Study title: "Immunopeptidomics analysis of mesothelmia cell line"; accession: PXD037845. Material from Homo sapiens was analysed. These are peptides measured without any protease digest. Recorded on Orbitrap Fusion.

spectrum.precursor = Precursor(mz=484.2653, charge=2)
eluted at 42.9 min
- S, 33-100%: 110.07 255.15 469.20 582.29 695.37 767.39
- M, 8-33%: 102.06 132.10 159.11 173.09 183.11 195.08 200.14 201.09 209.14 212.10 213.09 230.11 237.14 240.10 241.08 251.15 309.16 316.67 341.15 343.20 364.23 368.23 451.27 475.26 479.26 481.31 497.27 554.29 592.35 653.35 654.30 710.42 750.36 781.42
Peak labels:
m/z 102.06: immonium E
m/z 110.07: immonium H
m/z 230.11: a2
m/z 237.14: y2-H2O
m/z 240.10: b2-H2O
m/z 241.08: b2-NH3
m/z 251.15: IH internal
m/z 255.15: y2
m/z 341.15: b3-H2O
m/z 343.20: TQL internal
m/z 364.23: LIH internal
m/z 368.23: y3
m/z 469.20: b4-H2O
m/z 475.26: parent-H2O 2+
m/z 481.31: y4
m/z 582.29: b5-H2O
m/z 592.35: y5-NH3
m/z 695.37: b6-H2O
m/z 710.42: y6
Peptide matches:
* QETQLIHV: confident
PTMs: none
Chemical formula: C42H70N12O14
Monoisotopic mass: 966.5134 Da
Cleavages seen: 4 of 7
Protein match: Sorting nexin-8 (SNX8, Q9Y5X2)
Protein positions: 399-406
Protein's organism: Homo sapiens
Order not fixed by the main ion series: Q1-E2, T3-Q4, H7-V8